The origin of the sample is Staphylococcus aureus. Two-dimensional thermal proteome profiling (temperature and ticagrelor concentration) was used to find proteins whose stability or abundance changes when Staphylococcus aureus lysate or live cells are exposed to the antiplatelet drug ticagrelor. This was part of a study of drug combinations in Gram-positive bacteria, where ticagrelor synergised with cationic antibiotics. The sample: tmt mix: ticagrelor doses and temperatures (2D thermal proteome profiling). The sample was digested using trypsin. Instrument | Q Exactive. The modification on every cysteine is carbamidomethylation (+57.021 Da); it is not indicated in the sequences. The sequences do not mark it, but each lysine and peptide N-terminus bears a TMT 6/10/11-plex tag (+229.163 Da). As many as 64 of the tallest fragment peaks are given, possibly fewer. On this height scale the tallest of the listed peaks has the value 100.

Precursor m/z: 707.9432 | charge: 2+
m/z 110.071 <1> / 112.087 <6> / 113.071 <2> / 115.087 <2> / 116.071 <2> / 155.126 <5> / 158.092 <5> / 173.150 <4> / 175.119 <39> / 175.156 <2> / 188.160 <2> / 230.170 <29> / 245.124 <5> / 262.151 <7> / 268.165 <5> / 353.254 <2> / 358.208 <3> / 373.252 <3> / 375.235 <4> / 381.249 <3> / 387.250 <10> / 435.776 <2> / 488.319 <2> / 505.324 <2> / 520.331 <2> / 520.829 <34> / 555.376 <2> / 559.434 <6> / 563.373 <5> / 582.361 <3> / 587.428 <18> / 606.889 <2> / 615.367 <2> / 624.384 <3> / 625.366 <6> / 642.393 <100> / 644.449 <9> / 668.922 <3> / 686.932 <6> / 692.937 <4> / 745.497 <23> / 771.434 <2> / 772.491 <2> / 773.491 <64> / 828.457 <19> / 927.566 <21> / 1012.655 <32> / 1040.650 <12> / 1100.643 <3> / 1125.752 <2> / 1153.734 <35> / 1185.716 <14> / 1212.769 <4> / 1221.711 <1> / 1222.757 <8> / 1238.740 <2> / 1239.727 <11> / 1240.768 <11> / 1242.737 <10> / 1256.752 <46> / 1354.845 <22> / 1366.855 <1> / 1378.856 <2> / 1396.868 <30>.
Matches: {"KGEPGLLSR": "likely", "KGEPGLISR": "long shot"}
Measured neutral mass: 1413.872 Da
Ion assignments (first sequence):
642.393  y6
773.491  b3
175.119  y1
1153.734  b7
520.829  b6^2+
1012.655  a6
230.170  cleaved tag
745.497  a3
927.566  b5
828.457  y8
587.428  b1
1040.650  b6
1240.768  b8
644.449  b2
1222.757  b8-H2O
262.151  y2
559.434  a1
112.087  imm R-NH3
625.366  y6-NH3
158.092  y1-NH3
268.165  int(PGL)
245.124  y2-NH3
375.235  y3
1212.769  a8
358.208  y3-NH3
624.384  y6-H2O
381.249  int(PGLL)
771.434  y7
435.776  b4^2+
488.319  y4